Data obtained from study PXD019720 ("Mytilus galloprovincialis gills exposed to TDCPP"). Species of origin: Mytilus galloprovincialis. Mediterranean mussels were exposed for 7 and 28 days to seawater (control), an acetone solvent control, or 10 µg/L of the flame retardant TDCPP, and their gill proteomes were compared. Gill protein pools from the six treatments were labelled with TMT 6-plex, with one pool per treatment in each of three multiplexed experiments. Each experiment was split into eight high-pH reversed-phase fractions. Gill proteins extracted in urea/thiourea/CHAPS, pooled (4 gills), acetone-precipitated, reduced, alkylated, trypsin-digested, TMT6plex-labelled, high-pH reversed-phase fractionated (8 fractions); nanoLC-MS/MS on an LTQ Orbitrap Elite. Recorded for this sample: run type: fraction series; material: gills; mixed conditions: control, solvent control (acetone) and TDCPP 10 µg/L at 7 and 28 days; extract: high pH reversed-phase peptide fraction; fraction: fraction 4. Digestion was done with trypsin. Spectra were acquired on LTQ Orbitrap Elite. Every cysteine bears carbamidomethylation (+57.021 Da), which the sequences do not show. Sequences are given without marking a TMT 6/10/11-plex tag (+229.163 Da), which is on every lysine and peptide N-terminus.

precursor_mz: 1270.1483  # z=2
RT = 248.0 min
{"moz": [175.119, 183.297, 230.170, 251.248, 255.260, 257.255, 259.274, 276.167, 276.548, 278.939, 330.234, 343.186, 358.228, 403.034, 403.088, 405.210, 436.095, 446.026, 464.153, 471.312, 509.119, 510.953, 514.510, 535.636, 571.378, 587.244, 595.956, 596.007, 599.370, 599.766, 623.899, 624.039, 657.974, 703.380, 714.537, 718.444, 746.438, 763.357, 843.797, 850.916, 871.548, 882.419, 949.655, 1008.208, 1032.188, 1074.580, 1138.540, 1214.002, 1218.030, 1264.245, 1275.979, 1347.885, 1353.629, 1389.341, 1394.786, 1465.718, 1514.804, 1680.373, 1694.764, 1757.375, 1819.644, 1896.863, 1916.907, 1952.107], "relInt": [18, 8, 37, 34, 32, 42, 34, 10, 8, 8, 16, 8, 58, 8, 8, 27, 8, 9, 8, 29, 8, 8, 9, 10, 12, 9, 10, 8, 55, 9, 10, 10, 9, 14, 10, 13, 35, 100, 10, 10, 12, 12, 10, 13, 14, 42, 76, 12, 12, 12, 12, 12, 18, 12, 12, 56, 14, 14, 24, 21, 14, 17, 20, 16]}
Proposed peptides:
* QIQFVNDIVDFLDVGSDETR (0.99)
Mods: only the fixed ones
Molecular formula: C109[13C]4H176N27[15N]O38
Theoretical neutral mass: 2538.2805 Da
Intensity explained: 47%
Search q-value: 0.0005
From protein: VWFA domain-containing protein (MGAL_10B052808, A0A8B6CB10)
Location: 56-75
Species: Mytilus galloprovincialis
Observed mass: 2538.282 Da
Peak identities:
y(1): 175.119
tag ion: 230.170
y(2): 276.167
a(1): 330.234
b(1): 358.228
y(3): 405.210
b(2): 471.312
a(3): 571.378
b(3): 599.370
a(4): 718.444
b(4): 746.438
y(7): 763.357
b(7): 1074.580
y(10): 1138.540
y(13): 1465.718